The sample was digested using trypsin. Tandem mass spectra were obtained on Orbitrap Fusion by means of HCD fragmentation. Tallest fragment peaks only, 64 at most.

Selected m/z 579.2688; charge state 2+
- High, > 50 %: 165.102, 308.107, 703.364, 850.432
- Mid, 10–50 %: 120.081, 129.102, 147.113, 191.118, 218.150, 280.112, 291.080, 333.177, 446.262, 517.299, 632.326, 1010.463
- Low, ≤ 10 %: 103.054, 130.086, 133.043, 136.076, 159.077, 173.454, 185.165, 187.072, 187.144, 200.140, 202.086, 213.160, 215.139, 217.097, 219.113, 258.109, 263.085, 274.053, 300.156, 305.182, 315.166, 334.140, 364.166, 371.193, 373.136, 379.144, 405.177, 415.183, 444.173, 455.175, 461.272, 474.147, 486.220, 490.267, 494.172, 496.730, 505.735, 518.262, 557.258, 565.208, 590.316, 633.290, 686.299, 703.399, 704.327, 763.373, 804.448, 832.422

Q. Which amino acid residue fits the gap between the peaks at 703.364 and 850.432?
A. The spacing comes out at 147.068. That corresponds to phenylalanine (F), residue mass 147.068.

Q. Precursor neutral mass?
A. M = (m/z − 1.00728) × 2 = 1156.523 Da.

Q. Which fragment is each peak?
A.
mz,ion
147.113,y1 +K
218.150,y2 +A
333.177,y3 +D
446.262,y4 +L
517.299,y5 +A
632.326,y6 +D
703.364,y7 +A
850.432,y8 +F
1010.463,y9 +C(+57.02)
505.735,y9 2+
308.107,b2 +FC(+57.02)
455.175,b3 +F
129.102,y1-H2O
130.086,y1-NH3
200.140,y2-H2O
315.166,y3-H2O
832.422,y8-H2O
496.730,y9-H2O 2+
280.112,a2
159.077,internal AD-CO
187.072,internal AD
191.118,internal FA-CO
219.113,internal FA
258.109,internal ADA
300.156,internal DAL
334.140,internal FAD
371.193,internal ADAL
379.144,internal C(+57.02)FA
405.177,internal FADA
415.183,internal DALD
494.172,internal C(+57.02)FAD
120.081,imm F
133.043,imm C(cam)

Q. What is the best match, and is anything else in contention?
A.
- FC(+57.02)FADALDAK [99%]

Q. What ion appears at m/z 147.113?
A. Assignment for m/z 147.113: y1, i.e. the last residue (K), charge 1+.

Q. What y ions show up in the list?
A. y1, y2, y3, y4, y5, y6, y7, y8 and y9.

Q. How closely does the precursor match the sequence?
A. Theory gives m/z 579.2684; the error is then +0.6 ppm.